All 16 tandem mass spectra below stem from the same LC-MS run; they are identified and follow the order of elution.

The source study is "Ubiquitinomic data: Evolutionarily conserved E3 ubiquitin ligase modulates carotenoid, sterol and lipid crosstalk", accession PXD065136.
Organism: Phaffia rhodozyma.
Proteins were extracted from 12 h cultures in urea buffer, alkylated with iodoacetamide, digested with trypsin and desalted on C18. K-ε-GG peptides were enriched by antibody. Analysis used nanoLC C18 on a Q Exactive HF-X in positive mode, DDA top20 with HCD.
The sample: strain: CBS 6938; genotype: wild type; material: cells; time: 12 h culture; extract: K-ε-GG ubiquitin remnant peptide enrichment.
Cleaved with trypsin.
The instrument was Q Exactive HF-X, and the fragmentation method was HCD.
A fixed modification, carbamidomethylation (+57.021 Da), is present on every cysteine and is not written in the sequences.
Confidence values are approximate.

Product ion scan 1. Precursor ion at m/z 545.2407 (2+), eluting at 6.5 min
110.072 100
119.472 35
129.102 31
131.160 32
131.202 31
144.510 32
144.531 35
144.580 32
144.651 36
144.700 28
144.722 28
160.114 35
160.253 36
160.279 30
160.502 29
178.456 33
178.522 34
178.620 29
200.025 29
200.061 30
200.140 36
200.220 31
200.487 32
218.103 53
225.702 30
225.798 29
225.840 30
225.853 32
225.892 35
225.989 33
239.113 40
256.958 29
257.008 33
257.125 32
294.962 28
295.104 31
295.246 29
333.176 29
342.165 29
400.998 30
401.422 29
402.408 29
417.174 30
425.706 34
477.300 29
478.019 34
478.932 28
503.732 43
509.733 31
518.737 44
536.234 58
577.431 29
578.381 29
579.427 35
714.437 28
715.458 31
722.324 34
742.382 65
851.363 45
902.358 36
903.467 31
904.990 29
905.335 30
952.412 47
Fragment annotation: 722.324 y7; 851.363 y8; 952.412 y9; 239.113 b2; 417.174 y8-H2O++; 536.234 parent-H2O++; 110.072 imm. H
Best match: HTETGSACAR
Assignment confidence: 90%
Bonds covered: 3 of 9 | Precursor neutral mass: 1088.467 Da | Order not fixed by the main ion series: T4-R10

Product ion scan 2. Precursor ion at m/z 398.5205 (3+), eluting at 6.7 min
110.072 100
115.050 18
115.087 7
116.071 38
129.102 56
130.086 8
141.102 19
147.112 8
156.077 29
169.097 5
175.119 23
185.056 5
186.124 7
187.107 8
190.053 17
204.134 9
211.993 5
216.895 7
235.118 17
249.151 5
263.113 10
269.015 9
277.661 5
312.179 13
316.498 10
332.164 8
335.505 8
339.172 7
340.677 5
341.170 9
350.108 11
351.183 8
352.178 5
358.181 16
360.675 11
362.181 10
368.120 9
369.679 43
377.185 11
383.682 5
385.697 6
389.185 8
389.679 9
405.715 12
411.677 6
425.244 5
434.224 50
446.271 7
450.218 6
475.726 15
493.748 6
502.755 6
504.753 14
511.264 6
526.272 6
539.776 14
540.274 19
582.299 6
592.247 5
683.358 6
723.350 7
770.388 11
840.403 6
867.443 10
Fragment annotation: 175.119 y1; 312.179 y2; 277.661 y3++; 683.358 y4; 770.388 y5; 385.697 y5++; 867.443 y6; 434.224 y6++; 502.755 y7++; 335.505 y7+++; 190.053 b1; 377.185 y5-NH3++; 493.748 y7-H2O++; 263.113 b2-CH4SO; 110.072 imm. H
Best match: (+42.01)-M(+15.99)HPSEK(+114.04)HR
Assignment confidence: 99%
Bonds covered: 7 of 7 | Precursor neutral mass: 1192.540 Da | Order not fixed by the main ion series: none

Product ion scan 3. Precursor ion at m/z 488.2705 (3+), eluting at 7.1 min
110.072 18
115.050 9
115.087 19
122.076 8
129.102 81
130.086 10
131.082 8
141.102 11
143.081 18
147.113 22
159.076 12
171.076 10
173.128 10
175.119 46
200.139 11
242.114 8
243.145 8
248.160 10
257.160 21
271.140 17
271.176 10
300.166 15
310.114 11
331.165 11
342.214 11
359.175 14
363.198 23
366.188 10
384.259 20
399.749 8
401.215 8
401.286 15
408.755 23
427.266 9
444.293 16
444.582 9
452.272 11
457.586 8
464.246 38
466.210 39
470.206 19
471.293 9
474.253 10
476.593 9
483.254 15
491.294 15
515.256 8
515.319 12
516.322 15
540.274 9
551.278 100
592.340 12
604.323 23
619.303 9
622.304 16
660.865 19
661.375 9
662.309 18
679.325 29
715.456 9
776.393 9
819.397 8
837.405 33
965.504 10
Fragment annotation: 175.119 y1; 363.198 y3; 464.246 y4; 551.278 y5; 837.405 y8; 540.274 y9++; 200.139 b2; 271.176 b3; 384.259 b4; 342.214 b6++; 662.309 y6-NH3; 331.165 y6-H2O++; 819.397 y8-H2O; 401.215 int K(+114.04)GT; 427.266 int ALK(+114.04)
Best match: KAALK(+114.04)GTQSTSTR
Assignment confidence: 99%
Bonds covered: 9 of 12 | Precursor neutral mass: 1461.790 Da | Order not fixed by the main ion series: K1-A2, T7-Q8, S11-T12

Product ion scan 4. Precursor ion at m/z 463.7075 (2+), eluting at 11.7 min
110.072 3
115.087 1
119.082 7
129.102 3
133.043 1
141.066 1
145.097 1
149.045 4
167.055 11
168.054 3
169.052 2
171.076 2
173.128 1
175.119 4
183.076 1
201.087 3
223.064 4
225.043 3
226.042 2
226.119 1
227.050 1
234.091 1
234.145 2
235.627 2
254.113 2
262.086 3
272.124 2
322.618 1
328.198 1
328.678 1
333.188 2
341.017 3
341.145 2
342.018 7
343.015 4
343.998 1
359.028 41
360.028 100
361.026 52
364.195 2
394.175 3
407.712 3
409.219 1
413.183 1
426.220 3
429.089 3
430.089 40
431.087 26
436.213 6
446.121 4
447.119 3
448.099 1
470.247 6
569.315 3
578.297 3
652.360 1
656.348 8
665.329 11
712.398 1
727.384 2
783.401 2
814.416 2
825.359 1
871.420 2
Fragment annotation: 234.145 y2; 394.175 y3; 578.297 y5; 665.329 y6; 825.359 y7; 413.183 y7++; 262.086 b2; 129.102 y1-H2O; 234.091 a2; 133.043 imm. C(cam)
Best match: TCSLACSK
Assignment confidence: 90%
Bonds covered: 5 of 7 | Precursor neutral mass: 925.400 Da | Order not fixed by the main ion series: L4-A5, S7-K8

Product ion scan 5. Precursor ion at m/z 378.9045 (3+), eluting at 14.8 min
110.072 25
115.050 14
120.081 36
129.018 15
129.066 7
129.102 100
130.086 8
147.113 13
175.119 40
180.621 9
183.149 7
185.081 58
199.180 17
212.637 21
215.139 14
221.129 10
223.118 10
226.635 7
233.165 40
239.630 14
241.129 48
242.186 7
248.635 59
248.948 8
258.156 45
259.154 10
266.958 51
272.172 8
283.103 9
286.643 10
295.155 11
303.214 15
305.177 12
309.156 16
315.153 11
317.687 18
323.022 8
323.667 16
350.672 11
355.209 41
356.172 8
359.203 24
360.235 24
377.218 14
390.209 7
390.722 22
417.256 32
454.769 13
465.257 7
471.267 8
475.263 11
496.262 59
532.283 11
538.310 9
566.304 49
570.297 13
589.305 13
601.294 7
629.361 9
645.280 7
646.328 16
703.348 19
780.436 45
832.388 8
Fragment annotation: 147.113 y1; 570.297 y5; 780.436 y7; 390.722 y7++; 454.769 y8++; 129.102 y1-H2O; 130.086 y1-NH3; 465.257 y4-H2O; 199.180 a2; 110.072 imm. H
Best match: IIKPLSAHQK
Assignment confidence: 90%
Bonds covered: 4 of 9 | Precursor neutral mass: 1133.692 Da | Order not fixed by the main ion series: P4-L5, S6-Q9

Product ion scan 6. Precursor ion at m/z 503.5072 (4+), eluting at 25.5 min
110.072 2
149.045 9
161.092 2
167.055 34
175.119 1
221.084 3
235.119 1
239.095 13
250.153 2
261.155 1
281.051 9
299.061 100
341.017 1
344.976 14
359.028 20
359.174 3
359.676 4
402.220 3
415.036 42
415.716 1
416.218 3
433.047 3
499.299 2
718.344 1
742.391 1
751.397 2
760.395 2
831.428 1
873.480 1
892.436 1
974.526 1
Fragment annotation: 175.119 y1; 499.299 y4; 250.153 y4++; 760.395 y7; 873.480 y8; 974.526 y9; 751.397 y14++; 742.391 y7-H2O; 161.092 a2; 110.072 imm. H
Best match: TSSPHPVGHHTLSSSPLNR
Assignment confidence: 90%
Bonds covered: 6 of 18 | Precursor neutral mass: 2010.000 Da | Order not fixed by the main ion series: T1-H5, P6-H10, P16-N18

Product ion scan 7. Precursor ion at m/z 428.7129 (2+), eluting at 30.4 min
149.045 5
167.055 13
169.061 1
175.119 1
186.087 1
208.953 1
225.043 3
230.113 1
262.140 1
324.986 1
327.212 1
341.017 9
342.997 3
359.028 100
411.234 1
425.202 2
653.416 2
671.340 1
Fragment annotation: 262.140 y2; 425.202 y3; 671.340 y5; 186.087 b2; 169.061 b2-NH3
Best match: GQFVYDK
Assignment confidence: 90%
Bonds covered: 3 of 6 | Precursor neutral mass: 855.411 Da | Order not fixed by the main ion series: G1-Q2, F3-V4, D6-K7

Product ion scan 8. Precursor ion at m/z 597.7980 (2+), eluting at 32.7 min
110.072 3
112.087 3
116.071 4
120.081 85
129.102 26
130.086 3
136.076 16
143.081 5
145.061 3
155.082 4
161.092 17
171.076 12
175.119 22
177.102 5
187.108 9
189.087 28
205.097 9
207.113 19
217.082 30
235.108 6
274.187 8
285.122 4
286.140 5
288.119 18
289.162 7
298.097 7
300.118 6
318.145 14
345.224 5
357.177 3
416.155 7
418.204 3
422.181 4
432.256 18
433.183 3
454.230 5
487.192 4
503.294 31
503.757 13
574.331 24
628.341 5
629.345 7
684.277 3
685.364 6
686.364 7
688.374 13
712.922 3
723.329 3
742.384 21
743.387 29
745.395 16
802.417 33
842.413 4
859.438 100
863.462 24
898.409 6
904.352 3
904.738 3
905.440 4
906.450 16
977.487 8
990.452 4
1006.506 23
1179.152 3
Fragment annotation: 175.119 y1; 274.187 y2; 345.224 y3; 432.256 y4; 503.294 y5; 574.331 y6; 688.374 y7; 745.395 y8; 802.417 y9; 859.438 y10; 1006.506 y11; 503.757 y11++; 189.087 b2; 842.413 y10-NH3; 171.076 b2-H2O; 318.145 b3-H2O; 161.092 a2; 143.081 int AA; 177.102 int FG-CO; 205.097 int FG; 207.113 int SF-CO; 235.108 int SF; 112.087 imm. R-NH3; 120.081 imm. F
Best match: TSFGGGNAASAVR
Assignment confidence: 99%
Bonds covered: 11 of 12 | Precursor neutral mass: 1193.581 Da | Order not fixed by the main ion series: T1-S2
Apparently also in the isolation window: TDAYGGPIENR [z=2] - 217.082 b2; 288.119 b3; 289.162 y2; 418.204 y3; 628.341 y5; 685.364 y6; 742.384 y7

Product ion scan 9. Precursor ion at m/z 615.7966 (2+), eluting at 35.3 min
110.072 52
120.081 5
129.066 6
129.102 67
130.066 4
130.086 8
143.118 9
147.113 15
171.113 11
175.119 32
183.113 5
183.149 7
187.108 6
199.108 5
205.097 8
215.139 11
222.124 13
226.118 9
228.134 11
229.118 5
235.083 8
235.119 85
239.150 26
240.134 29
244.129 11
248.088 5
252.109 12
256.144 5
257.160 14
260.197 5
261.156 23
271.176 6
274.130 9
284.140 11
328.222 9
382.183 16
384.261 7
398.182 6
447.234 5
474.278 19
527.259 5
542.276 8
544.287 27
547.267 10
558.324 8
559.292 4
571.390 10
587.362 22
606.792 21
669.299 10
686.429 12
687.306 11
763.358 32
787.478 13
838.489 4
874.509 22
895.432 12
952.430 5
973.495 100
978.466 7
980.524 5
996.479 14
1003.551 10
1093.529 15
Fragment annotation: 147.113 y1; 261.156 y2; 447.234 y3; 544.287 y4; 895.432 y7; 996.479 y8; 1093.529 y9; 547.267 y9++; 235.119 b2; 687.306 b6; 129.102 y1-H2O; 130.086 y1-NH3; 244.129 y2-NH3; 527.259 y4-NH3; 978.466 y8-H2O; 669.299 b6-H2O; 952.430 b8-H2O; 606.792 parent-H2O++; 398.182 int PWN; 110.072 imm. H
Best match: HPTSYTPWNK
Assignment confidence: 99%
Bonds covered: 7 of 9 | Precursor neutral mass: 1229.579 Da | Order not fixed by the main ion series: S4-T6

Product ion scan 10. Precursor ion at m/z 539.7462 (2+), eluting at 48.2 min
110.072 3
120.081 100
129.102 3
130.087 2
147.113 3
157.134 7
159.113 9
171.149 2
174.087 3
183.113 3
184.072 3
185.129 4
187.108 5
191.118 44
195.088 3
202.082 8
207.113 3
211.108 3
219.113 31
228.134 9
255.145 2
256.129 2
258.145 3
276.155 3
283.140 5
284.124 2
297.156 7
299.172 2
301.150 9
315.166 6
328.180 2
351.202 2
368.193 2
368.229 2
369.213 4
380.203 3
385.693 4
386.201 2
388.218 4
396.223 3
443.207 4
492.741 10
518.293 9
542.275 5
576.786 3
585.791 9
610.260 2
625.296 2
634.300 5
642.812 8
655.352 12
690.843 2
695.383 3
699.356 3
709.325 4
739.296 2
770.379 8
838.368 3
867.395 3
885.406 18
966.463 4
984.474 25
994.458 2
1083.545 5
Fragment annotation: 147.113 y1; 276.155 y2; 129.102 y1-H2O; 130.087 y1-NH3; 258.145 y2-H2O; 315.166 y3-H2O; 207.113 a2; 120.081 imm. F
Best match: SFFYSNGEK
Assignment confidence: 85%
Bonds covered: 2 of 8 | Precursor neutral mass: 1077.478 Da | Order not fixed by the main ion series: S1-G7

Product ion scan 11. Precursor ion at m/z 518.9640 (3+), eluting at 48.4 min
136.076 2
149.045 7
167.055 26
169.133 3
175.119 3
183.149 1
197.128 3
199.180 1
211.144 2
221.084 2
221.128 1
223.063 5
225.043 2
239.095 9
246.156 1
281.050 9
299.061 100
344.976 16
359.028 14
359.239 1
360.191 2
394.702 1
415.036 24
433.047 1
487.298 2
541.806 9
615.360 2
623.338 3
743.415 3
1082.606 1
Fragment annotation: 175.119 y1; 246.156 y2; 359.239 y3; 487.298 y4; 615.360 y5; 743.415 y7; 1082.606 y9; 541.806 y9++; 623.338 y10++; 211.144 b2; 183.149 a2; 136.076 imm. Y
Best match: LPVYPK(+114.04)GAQQIAR
Assignment confidence: 90%
Bonds covered: 9 of 12 | Precursor neutral mass: 1553.870 Da | Order not fixed by the main ion series: L1-P2, P5-K6, G7-A8

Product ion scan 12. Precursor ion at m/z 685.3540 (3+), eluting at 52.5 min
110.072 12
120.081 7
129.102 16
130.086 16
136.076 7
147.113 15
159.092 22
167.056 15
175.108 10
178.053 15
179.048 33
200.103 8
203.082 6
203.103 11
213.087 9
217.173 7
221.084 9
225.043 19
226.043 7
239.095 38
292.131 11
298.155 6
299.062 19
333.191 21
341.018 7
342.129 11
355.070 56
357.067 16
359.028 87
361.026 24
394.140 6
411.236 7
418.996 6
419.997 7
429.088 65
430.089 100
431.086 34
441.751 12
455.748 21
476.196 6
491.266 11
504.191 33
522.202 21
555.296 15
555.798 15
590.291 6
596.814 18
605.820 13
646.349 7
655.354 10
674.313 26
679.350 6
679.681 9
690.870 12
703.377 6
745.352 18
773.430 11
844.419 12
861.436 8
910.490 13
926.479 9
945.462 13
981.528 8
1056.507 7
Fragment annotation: 147.113 y1; 333.191 y2; 674.313 y5; 745.352 y6; 844.419 y7; 945.462 y8; 926.479 y16++; 203.103 b2; 773.430 b7; 910.490 b8; 455.748 b8++; 981.528 b9; 491.266 b9++; 555.296 b10++; 605.820 b11++; 655.354 b12++; 690.870 b13++; 861.436 b16++; 129.102 y1-H2O; 130.086 y1-NH3; 1056.507 y9-NH3; 596.814 b11-H2O++; 646.349 b12-H2O++; 175.108 a2; 679.350 parent-H2O+++; 679.681 parent-NH3+++; 342.129 int PDE; 110.072 imm. H; 120.081 imm. F; 159.092 imm. W; 555.798 b10++ isotope
Best match: TTFVRPAHAQTVAPDEWK
Assignment confidence: 99%
Bonds covered: 10 of 17 | Precursor neutral mass: 2053.040 Da | Order not fixed by the main ion series: F3-A7, P14-E16

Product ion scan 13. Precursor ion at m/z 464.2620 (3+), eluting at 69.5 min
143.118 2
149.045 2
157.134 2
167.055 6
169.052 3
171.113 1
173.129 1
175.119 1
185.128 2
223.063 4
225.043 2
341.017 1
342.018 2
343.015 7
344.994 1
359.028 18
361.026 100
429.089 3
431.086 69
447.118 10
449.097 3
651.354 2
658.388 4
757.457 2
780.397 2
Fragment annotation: 175.119 y1; 651.354 y4; 780.397 y5; 185.128 b2; 157.134 a2
Best match: IALAEIEAYK(+114.04)R
Assignment confidence: 90%
Bonds covered: 4 of 10 | Precursor neutral mass: 1389.764 Da | Order not fixed by the main ion series: I1-A2, L3-I6, A8-K10

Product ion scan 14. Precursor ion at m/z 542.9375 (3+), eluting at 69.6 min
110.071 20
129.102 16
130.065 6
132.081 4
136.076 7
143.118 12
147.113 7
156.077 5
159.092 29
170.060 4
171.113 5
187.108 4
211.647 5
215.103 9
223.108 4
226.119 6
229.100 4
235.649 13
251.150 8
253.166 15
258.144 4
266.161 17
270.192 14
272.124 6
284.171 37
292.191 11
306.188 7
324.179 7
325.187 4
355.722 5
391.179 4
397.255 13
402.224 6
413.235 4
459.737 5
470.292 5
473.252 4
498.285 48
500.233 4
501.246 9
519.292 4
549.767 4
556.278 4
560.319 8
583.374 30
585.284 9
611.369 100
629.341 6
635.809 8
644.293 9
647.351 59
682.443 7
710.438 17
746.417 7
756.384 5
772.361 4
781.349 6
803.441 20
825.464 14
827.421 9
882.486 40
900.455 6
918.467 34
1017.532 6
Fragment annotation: 644.293 y6; 781.349 y7; 391.179 y7++; 500.233 y9++; 549.767 y10++; 585.284 y11++; 635.809 y12++; 171.113 b2; 143.118 a2; 110.071 imm. H; 159.092 imm. W
Best match: GLWTAVAFHGHGMSR
Assignment confidence: 90%
Bonds covered: 7 of 14 | Precursor neutral mass: 1625.791 Da | Order not fixed by the main ion series: G1-L2, A7-F8, G10-R15
Apparently also in the isolation window: LRPMIVDGVSYLHK [z=3] - 147.113 y1; 270.192 b2; 284.171 y2; 397.255 y3; 498.285 b4; 560.319 y4; 611.369 b5; 647.351 y5; 710.438 b6; 746.417 y6; 803.441 y7; 825.464 b7; 882.486 b8; 918.467 y8; 1017.532 y9

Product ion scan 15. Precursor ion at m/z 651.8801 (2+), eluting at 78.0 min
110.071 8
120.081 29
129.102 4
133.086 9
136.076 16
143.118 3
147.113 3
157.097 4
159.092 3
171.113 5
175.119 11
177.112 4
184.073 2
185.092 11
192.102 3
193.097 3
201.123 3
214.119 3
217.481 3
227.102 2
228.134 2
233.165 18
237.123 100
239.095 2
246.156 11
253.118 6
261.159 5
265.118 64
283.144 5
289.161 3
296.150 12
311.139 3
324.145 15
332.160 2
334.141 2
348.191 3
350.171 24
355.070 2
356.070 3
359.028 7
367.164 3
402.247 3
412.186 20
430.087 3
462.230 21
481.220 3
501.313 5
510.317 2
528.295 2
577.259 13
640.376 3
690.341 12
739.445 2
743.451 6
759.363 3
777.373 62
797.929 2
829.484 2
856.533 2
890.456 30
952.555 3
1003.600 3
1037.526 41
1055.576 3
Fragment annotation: 175.119 y1; 289.161 y2; 402.247 y3; 501.313 y4; 743.451 y5; 856.533 y6; 1003.600 y7; 171.113 b2; 143.118 a2; 120.081 imm. F
Best match: VAEFLK(+114.04)VLNR
Assignment confidence: 90%
Bonds covered: 8 of 9 | Precursor neutral mass: 1301.746 Da | Order not fixed by the main ion series: V1-A2
Apparently also in the isolation window: TYFISLDSEAR [z=2] - 246.156 y2; 265.118 b2; 412.186 b3; 462.230 y4; 577.259 y5; 690.341 y6; 777.373 y7; 890.456 y8; 1037.526 y9

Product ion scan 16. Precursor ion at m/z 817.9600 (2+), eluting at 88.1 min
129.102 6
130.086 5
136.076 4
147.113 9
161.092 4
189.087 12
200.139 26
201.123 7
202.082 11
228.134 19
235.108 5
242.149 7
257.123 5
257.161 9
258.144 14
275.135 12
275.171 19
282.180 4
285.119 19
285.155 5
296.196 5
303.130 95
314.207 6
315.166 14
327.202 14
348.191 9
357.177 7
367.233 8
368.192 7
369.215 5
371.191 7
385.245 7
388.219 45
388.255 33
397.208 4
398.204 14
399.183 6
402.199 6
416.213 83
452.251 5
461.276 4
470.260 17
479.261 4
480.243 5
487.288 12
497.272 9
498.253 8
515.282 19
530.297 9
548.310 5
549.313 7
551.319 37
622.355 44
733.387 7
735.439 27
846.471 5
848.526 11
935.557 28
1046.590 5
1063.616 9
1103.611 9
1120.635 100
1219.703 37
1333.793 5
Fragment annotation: 147.113 y1; 275.171 y2; 388.255 y3; 551.319 y4; 622.355 y5; 735.439 y6; 848.526 y7; 935.557 y8; 1063.616 y9; 1120.635 y10; 1219.703 y11; 189.087 b2; 303.130 b3; 416.213 b4; 515.282 b5; 129.102 y1-H2O; 130.086 y1-NH3; 257.161 y2-H2O; 258.144 y2-NH3; 1046.590 y9-NH3; 1103.611 y10-NH3; 285.119 b3-H2O; 398.204 b4-H2O; 399.183 b4-NH3; 497.272 b5-H2O; 498.253 b5-NH3; 161.092 a2; 275.135 a3; 388.219 a4; 487.288 a5; 200.139 int NL-CO; 201.123 int SI; 202.082 int SN; 228.134 int NL; 235.108 int AY; 242.149 int LQ; 285.155 int VGQ; 296.196 int SII-H2O; 314.207 int SII; 315.166 int SNL; 327.202 int NLV; 348.191 int IAY; 385.245 int SIIA; 461.276 int IIAY; 136.076 imm. Y
Best match: TSNLVGQSIIAYLQK
Assignment confidence: 99%
Bonds covered: 13 of 14 | Precursor neutral mass: 1633.905 Da | Order not fixed by the main ion series: T1-S2